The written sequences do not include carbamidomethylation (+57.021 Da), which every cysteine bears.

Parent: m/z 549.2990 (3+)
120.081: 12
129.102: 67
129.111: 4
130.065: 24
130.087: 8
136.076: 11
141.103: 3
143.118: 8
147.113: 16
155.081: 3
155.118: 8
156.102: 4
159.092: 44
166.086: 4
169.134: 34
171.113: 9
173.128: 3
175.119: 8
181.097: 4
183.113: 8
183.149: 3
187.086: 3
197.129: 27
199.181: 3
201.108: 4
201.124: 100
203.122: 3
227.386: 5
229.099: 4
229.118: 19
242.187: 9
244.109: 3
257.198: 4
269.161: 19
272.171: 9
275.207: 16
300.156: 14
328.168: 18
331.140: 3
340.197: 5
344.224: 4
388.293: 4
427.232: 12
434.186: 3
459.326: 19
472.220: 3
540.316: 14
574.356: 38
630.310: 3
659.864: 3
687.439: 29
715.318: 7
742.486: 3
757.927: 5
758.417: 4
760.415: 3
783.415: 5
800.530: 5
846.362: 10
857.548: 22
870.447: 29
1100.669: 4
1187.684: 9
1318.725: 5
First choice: MPVMSGWGLLDALKK
Estimated confidence: firm
Mods: none; Molecular formula: C75H124N18O19S2; Calculated monoisotopic mass: 1644.8732 Da; Explained intensity: 44%; Backbone bonds with an ion: 12 of 14; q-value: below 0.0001; Source protein: Response regulator (MXAN_1378, Q1DCI8); Protein positions: 55-69; Organism: Myxococcus xanthus; Observed mass: 1644.875 Da; Residues the ladder does not order: S5-W7
Ions assigned:
y1-18: 129.10
y1-17: 130.09
y1: 147.11
immonium W: 159.09
a2: 201.11
b2: 229.10
y2-18: 257.20
y2: 275.21
int. LDA: 300.16
b3: 328.17
int. SGW: 331.14
y6^2: 344.22
y3: 388.29
y4: 459.33
int. PVMSG: 472.22
y5: 574.36
y12^2: 659.86
y6: 687.44
y14^2: 757.93
y7: 800.53
b8: 846.36
y8: 857.55
y11: 1187.68
y12: 1318.73
Probable co-eluting peptide: DISGWISAHL (2+), giving b2 229.12, y2 269.16, y3 340.20, y4 427.23, y5 540.32, y7 783.42, y8 870.45

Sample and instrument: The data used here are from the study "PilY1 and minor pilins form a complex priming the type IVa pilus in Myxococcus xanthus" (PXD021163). The sample was sourced from Myxococcus xanthus DK 1622. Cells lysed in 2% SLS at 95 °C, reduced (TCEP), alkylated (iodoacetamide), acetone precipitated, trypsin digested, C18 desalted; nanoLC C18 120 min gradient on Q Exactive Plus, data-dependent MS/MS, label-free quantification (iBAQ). Experimental condition: strain: DK1622 derivative. Proteolysis: trypsin.